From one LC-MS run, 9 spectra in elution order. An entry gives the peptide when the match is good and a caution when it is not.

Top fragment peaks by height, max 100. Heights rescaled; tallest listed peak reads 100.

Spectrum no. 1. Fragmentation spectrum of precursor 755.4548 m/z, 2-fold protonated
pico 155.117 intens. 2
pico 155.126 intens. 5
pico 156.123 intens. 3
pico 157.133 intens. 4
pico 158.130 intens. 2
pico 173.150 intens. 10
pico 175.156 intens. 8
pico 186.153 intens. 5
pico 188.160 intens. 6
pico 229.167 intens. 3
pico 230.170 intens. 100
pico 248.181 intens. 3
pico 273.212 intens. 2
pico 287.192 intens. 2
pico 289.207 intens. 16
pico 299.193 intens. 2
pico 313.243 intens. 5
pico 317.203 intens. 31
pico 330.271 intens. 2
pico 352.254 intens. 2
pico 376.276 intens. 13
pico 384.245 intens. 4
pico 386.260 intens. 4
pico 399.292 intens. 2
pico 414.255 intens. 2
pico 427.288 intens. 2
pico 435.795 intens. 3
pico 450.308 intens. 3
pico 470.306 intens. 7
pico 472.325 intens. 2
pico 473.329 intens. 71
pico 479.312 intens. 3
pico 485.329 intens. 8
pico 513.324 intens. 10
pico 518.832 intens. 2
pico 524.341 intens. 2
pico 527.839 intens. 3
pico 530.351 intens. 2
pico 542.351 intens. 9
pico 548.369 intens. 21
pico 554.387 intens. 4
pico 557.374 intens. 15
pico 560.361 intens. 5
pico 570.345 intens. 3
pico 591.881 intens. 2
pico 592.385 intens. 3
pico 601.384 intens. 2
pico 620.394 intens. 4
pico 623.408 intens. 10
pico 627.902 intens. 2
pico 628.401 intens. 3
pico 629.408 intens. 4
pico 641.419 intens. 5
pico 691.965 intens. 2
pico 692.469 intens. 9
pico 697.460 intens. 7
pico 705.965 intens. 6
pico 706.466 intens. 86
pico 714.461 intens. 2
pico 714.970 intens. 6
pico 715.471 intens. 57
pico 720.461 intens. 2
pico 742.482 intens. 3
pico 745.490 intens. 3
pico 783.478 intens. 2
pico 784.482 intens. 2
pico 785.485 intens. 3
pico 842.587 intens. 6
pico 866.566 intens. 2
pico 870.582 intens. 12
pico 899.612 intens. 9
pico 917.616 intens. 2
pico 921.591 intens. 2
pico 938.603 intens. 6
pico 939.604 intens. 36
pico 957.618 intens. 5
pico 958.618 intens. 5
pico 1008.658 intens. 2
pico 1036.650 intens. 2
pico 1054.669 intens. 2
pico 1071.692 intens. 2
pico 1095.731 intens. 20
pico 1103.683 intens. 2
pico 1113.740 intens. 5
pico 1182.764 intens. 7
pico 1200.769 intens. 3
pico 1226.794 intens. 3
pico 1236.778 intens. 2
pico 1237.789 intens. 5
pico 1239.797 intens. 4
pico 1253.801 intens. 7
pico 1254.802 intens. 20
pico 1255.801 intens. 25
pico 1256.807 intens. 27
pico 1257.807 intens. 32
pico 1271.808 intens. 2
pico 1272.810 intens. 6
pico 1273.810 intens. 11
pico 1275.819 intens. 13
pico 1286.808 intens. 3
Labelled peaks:
376.276,y1
473.329,y2
317.203,b1
414.255,b2
513.324,b3
870.582,b4
435.795,b4++
542.351,y3-H3PO4
899.612,y4-H3PO4
450.308,y4-H3PO4++
1095.731,y6-H3PO4
548.369,y6-H3PO4++
939.604,b5-H3PO4
470.306,b5-H3PO4++
1036.650,b6-H3PO4
518.832,b6-H3PO4++
289.207,a1
386.260,a2
485.329,a3
842.587,a4
706.466,prec-H3PO4++
554.387,internal PVK(+229.16)
230.170,cleaved tag
Hits: {"(+229.16)-SPVK(+229.16)S(+79.97)PK(+229.16)": "probable"}
Error: +0.9 ppm | Precursor neutral mass: 1508.895 Da | Stretches of unproven order: none

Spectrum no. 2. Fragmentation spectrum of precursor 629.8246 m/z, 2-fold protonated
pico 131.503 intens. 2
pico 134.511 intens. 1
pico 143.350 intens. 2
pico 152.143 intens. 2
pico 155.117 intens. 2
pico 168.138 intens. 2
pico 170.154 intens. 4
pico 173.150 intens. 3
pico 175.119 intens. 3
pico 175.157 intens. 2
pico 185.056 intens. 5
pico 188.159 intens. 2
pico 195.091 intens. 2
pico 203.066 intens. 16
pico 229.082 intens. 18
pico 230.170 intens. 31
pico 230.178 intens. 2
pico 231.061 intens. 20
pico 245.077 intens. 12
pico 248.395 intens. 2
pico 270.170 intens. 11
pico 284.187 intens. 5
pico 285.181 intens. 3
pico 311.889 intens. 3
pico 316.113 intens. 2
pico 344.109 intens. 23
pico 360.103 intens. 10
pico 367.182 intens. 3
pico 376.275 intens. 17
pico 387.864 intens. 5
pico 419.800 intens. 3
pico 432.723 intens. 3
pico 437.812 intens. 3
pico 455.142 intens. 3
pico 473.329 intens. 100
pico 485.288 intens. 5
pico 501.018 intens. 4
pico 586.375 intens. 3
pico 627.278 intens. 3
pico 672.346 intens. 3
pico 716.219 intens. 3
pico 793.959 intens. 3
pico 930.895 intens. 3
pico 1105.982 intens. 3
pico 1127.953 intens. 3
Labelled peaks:
376.275,y1
473.329,y2
229.082,b2
344.109,b3
455.142,b4-H2O
316.113,a3
203.066,internal DD-CO
231.061,internal DD
245.077,internal DE
360.103,internal DDE
230.170,cleaved tag
Hits: {"(+42.01)-ADDEVVDPK(+229.16)": "outside chance"}
Precursor neutral mass: 1257.635 Da

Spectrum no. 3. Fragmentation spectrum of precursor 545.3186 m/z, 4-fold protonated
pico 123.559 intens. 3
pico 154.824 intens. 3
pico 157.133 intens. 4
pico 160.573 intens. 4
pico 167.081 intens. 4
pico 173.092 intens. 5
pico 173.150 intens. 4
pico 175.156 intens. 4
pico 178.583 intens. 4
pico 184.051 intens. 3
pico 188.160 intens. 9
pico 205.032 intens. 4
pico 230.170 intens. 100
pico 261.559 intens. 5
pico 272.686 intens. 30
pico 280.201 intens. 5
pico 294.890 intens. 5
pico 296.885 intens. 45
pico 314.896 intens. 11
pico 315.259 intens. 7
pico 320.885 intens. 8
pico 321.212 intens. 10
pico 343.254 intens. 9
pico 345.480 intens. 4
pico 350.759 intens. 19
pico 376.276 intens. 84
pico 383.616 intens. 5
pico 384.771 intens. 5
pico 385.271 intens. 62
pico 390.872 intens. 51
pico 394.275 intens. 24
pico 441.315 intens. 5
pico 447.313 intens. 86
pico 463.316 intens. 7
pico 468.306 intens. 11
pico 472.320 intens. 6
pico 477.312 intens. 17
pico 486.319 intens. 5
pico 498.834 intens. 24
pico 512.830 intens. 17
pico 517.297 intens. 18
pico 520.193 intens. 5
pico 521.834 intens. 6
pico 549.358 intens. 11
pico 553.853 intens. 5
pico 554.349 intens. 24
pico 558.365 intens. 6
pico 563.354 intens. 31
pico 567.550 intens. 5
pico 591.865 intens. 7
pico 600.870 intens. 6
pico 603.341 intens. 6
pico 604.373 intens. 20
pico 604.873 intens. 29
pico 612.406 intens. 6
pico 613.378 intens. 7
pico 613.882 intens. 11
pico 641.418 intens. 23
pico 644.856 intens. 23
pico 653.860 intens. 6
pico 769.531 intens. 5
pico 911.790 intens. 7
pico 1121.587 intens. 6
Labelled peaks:
376.276,y1
447.313,y2
272.686,y3++
641.418,y4
321.212,y4++
343.254,b1
350.759,b2++
769.531,b3-H3PO4
385.271,b3-H3PO4++
477.312,b5-H3PO4++
517.297,b5-H2O++
512.830,b6-H3PO4++
563.354,b7-H3PO4++
603.341,b7-H2O++
613.882,b8-H3PO4++
653.860,b8-H2O++
315.259,a1
173.092,internal AT
230.170,cleaved tag
Hits: {"(+229.16)-IK(+229.16)S(+79.97)PSATTAAAPPAK(+229.16)": "favoured", "(+229.16)-IK(+229.16)SPS(+79.97)ATTAAAPPAK(+229.16)": "outside chance"}
Localization is not certain.
Precursor neutral mass: 2177.245 Da

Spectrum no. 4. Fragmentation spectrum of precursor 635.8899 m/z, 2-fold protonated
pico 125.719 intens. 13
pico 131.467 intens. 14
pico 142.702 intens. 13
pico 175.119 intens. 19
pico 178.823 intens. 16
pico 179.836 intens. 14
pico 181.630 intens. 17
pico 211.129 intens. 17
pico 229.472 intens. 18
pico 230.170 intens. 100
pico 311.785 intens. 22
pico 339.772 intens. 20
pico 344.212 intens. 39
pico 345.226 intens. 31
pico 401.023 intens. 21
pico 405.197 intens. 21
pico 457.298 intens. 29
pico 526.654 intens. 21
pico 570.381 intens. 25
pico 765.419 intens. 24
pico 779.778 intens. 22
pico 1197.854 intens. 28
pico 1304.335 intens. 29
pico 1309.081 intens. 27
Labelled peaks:
175.119,y1
345.226,y3
344.212,b1
457.298,b2
570.381,b3
230.170,cleaved tag
Hits: {"(+229.16)-NILLNEGIR": "favoured"}
Precursor neutral mass: 1269.765 Da

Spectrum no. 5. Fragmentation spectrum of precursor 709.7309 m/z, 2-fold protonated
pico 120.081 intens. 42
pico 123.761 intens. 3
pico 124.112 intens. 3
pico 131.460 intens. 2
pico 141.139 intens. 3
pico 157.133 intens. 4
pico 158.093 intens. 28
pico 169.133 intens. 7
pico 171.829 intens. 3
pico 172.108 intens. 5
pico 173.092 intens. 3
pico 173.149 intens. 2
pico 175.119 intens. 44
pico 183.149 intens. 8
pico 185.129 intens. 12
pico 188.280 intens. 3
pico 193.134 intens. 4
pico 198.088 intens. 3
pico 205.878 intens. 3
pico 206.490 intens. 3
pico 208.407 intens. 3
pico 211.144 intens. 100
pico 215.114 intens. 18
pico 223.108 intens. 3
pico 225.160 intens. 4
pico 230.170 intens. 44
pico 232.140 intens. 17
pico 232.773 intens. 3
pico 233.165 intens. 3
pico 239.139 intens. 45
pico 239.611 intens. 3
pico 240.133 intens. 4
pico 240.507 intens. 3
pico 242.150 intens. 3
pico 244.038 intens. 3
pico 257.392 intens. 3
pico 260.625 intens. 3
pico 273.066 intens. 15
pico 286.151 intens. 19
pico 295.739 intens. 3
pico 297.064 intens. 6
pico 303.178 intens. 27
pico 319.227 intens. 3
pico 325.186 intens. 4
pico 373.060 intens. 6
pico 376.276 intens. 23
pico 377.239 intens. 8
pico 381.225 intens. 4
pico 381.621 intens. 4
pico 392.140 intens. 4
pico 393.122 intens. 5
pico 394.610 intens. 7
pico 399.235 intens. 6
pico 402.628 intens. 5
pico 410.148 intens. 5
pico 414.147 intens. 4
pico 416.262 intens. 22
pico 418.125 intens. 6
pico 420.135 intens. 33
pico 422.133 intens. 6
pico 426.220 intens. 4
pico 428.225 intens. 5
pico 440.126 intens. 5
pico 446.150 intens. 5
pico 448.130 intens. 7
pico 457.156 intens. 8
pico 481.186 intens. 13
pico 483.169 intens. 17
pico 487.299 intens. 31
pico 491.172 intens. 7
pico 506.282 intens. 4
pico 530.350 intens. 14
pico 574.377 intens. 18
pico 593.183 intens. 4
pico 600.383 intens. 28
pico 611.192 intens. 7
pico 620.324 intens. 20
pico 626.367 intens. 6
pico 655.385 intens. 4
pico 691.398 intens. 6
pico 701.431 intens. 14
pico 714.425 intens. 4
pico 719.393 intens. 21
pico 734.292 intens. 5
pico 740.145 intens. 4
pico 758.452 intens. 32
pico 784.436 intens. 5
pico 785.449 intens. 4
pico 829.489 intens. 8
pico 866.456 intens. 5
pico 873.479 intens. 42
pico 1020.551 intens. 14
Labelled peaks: nothing assigned
Hits: no reliable match
Precursor neutral mass: 1417.447 Da

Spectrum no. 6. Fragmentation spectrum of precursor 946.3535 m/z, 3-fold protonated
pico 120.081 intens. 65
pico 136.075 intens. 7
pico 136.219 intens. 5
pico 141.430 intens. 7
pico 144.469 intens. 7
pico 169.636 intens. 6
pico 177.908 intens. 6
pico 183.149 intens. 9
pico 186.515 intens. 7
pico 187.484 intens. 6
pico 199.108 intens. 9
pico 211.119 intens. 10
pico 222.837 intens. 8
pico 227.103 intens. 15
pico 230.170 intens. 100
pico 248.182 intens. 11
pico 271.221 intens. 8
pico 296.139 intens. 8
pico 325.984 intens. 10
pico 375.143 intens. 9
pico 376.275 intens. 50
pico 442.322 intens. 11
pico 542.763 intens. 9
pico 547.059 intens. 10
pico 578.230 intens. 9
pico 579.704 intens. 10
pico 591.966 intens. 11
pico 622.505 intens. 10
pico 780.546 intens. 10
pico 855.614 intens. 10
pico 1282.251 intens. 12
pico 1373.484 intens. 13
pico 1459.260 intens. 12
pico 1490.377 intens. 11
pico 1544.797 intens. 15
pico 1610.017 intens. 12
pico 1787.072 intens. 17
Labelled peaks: nothing assigned
Hits: unidentified
Precursor neutral mass: 2836.039 Da

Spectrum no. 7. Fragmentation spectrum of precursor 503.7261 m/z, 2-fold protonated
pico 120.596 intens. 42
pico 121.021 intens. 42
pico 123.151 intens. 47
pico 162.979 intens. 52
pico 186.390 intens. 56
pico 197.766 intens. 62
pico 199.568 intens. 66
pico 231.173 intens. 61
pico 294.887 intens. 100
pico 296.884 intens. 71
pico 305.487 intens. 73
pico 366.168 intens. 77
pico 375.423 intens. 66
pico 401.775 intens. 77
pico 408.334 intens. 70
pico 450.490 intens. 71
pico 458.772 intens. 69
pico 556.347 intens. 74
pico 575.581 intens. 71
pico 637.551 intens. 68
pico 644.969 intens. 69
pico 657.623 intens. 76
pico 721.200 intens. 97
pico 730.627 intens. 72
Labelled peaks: nothing assigned
Hits: no reliable match
Precursor neutral mass: 1005.438 Da

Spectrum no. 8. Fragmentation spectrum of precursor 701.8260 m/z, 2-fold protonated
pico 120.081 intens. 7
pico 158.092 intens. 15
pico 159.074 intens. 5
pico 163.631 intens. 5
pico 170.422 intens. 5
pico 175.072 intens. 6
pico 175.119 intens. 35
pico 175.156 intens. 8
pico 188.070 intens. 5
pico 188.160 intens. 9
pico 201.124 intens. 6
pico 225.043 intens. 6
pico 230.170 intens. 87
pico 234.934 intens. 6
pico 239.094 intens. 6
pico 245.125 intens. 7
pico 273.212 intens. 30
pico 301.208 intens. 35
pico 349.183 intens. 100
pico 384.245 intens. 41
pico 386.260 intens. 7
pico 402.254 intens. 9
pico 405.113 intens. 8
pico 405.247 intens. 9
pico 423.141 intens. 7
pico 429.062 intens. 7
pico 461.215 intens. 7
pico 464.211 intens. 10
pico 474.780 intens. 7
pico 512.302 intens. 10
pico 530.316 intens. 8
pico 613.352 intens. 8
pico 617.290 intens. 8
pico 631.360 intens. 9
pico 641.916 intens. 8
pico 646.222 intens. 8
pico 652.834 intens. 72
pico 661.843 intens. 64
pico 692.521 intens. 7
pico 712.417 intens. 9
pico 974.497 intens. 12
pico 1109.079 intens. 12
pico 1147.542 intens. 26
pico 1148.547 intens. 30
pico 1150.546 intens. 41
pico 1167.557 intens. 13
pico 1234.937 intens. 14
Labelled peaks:
175.119,y1
349.183,y3
464.211,y4
301.208,b1
402.254,b2
530.316,b3
158.092,y1-NH3
245.125,y2-NH3
384.245,b2-H2O
512.302,b3-H2O
613.352,b4-H3PO4
712.417,b5-H3PO4
273.212,a1
652.834,prec-H3PO4++
175.072,internal SS
230.170,cleaved tag
Hits: {"(+229.16)-ATQT(+79.97)VEDSSR": "probable", "(+229.16)-AT(+79.97)QTVEDSSR": "outside chance"}
Localization is not certain.
Error: +2.5 ppm | From protein: Photosystem II reaction center protein H (psbH, P56780) | Species: Arabidopsis thaliana | Precursor neutral mass: 1401.637 Da | Stretches of unproven order: T4-E6

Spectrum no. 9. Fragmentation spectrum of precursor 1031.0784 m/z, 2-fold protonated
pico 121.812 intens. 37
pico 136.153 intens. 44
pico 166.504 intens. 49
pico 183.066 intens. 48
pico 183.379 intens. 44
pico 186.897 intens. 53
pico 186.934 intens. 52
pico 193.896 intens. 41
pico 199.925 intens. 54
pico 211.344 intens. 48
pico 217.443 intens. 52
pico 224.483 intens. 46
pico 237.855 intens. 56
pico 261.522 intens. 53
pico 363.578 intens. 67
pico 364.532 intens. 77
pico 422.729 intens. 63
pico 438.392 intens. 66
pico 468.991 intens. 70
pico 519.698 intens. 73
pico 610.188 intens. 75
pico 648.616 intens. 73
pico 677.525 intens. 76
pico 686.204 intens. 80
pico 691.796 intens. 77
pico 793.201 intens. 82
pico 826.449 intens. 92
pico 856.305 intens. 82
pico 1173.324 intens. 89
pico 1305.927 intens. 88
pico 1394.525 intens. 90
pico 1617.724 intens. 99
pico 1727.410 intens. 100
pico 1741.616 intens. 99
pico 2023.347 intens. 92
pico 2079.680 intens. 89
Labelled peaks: nothing assigned
Hits: no reliable match
Precursor neutral mass: 2060.142 Da

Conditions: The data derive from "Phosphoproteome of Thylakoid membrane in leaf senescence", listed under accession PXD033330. The sample is from Arabidopsis thaliana. The sample: material: leaf thylakoid membrane; extract: phosphopeptides (Fe3+-NTA IMAC enrichment); fraction: 03. The sample was digested using trypsin. Acquired on Q Exactive.